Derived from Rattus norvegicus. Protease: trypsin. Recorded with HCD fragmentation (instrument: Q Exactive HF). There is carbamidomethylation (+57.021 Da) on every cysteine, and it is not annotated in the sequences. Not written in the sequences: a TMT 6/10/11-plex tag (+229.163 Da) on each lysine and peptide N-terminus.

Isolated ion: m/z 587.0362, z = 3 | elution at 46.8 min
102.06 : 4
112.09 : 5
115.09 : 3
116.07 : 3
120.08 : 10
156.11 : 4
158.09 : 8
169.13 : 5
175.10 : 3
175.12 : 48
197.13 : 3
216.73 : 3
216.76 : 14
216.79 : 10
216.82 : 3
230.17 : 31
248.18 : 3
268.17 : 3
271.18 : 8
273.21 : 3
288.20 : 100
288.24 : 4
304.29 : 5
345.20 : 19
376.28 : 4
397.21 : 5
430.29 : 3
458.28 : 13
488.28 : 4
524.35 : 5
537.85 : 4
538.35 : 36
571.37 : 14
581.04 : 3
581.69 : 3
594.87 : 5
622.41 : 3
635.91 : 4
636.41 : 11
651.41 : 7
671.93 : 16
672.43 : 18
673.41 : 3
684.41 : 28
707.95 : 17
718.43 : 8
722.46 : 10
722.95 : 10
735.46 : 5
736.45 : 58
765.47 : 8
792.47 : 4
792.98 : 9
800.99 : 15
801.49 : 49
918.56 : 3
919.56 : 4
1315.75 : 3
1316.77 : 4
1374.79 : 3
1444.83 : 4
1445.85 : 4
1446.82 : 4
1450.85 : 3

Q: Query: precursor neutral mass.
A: The calculation (m/z − 1.00728) × 3 returns 1758.087 Da.

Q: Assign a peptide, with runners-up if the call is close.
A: DLLFKPVAELR
Confidence: 99%
Also possible: none

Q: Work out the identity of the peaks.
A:
  175.12 y1
  288.20 y2
  488.28 y4
  684.41 y6
  594.87 y8²⁺
  651.41 y9²⁺
  707.95 y10²⁺
  345.20 b1
  458.28 b2
  571.37 b3
  718.43 b4
  538.35 b5²⁺
  636.41 b7²⁺
  671.93 b8²⁺
  736.45 b9²⁺
  158.09 y1-NH3
  271.18 y2-NH3
  430.29 a2
  581.04 parent-H2O³⁺
  169.13 int(PV-CO)
  197.13 int(PV)
  268.17 int(PVA)
  397.21 int(PVAE)
  102.06 imm. E
  112.09 imm. R-NH3
  120.08 imm. F
  230.17 intact tag
  672.43 b8²⁺ 13C

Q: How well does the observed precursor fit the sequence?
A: The deviation from the calculated m/z of 587.0343 is +3.3 ppm.

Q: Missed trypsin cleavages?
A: No missed cleavages.

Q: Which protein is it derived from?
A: ATP-dependent 6-phosphofructokinase, platelet type (Pfkp, P47860), residues 726 to 736.